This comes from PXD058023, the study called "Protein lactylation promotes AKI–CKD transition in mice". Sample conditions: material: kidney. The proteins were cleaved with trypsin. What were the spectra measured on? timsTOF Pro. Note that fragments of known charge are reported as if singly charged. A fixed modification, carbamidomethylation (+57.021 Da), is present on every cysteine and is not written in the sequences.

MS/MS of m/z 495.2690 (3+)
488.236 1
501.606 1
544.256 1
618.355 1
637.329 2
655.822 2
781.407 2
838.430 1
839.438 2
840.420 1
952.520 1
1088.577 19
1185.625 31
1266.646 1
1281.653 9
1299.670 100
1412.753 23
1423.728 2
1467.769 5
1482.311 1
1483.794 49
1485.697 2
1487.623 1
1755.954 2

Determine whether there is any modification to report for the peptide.
Yes, it is modified: hydroxyisobutyrylation on K10.

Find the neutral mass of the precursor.
Applying (m/z − 1.00728) × 3 yields 1482.785 Da.

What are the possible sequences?
1. ALNPHIGYDK[hydroxyisobutyryl]AAK - 85%
2. ALNPHIGYDKAAK[hydroxyisobutyryl] - 5%
These differ only in where the modification sits.

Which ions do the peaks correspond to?
781.407 [y6], 838.430 [y7], 1088.577 [y9], 1185.625 [y10], 1266.646 [b11], 1281.653 [y11-H2O], 1299.670 [y11], 1412.753 [y12], 1483.794 [precursor]